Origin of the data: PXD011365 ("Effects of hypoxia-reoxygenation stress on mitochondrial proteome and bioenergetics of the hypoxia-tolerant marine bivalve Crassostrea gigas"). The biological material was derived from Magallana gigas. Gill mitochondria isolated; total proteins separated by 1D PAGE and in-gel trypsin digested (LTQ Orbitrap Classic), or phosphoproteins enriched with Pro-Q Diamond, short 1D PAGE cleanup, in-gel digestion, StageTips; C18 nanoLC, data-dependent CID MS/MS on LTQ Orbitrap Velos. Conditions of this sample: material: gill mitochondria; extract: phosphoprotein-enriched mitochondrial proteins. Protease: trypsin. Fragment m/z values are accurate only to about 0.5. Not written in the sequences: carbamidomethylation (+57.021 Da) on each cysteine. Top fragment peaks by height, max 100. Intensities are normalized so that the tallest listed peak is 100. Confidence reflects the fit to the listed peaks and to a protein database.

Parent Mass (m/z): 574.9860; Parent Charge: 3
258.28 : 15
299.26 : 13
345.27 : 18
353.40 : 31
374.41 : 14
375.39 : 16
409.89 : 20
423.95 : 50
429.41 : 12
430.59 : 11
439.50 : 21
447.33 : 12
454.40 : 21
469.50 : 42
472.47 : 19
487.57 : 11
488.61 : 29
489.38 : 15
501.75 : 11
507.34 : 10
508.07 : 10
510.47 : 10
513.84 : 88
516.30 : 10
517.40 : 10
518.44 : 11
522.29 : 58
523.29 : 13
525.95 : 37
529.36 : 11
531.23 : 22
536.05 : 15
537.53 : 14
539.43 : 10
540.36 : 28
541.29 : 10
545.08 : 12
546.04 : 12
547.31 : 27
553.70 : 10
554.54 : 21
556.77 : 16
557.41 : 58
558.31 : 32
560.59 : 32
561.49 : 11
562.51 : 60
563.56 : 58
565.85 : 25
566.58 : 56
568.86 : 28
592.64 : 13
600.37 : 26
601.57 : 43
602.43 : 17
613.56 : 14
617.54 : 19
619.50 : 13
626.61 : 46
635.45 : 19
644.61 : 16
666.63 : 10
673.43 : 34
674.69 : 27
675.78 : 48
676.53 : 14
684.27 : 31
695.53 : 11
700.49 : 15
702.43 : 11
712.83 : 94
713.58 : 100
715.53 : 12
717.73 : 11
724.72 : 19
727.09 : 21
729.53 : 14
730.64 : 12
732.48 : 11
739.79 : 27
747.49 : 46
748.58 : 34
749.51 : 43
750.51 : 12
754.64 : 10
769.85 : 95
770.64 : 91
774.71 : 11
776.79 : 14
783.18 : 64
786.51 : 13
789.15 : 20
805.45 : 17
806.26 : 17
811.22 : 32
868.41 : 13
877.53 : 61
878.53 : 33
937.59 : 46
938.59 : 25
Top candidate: SALTVQFVQNIFVEK
P(correct): 0.99
Lower-ranked matches: none
Mods: none
Molecular formula: C80H127N19O23
Monoisotopic mass: 1721.9352 Da
Explained intensity: 28%
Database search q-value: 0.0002
Neutral mass: 1721.936 Da
Order taken from the database: S1-A2, L3-T4, F12-V13
Peak identities: 374.41 is b7 2+, 375.39 is y3 or y6 2+, 423.95 is b8 2+, 439.50 is y7 2+, 472.47 is b5, 522.29 is y4, 523.29 is y4 iso1, 545.08 is b10 2+, 562.51 is y9 2+, 600.37 is b6, 601.57 is b11 2+, 626.61 is y10 2+, 635.45 is y5, 675.78 is y11 2+, 724.72 is b13 2+, 747.49 is b7, 749.51 is y6, 750.51 is y6 iso1, 783.18 is y13 2+, 789.15 is b14 2+, 877.53 is y7, 878.53 is y7 iso1